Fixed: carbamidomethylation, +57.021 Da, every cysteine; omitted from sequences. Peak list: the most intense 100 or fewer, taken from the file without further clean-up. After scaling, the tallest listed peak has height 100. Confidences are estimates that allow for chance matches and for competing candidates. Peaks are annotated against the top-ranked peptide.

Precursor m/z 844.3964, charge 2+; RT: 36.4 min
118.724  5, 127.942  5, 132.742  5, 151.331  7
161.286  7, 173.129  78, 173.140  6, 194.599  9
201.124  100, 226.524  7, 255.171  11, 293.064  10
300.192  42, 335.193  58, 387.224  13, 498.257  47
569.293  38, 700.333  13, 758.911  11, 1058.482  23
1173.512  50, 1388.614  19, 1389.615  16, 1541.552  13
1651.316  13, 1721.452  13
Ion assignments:
- 173.129: a2
- 201.124: b2
- 300.192: b3
- 335.193: y3
- 387.224: b4
- 498.257: y4
- 569.293: y5
- 700.333: y6
- 1058.482: y9
- 1173.512: y10
- 1388.614: y12
- 1389.615: y12 isotope
What it could be:
* SLVSQDTQEMAYSTK (firm, 99%)
Chemical formula: C70H114N18O28S | Calculated monoisotopic mass: 1686.7771 Da | Mass error: +0.7 ppm | Bond coverage: 9 of 14 | Measured neutral mass: 1686.778 Da

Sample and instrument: Sample origin: Homo sapiens. Peptide fragmentation: HCD.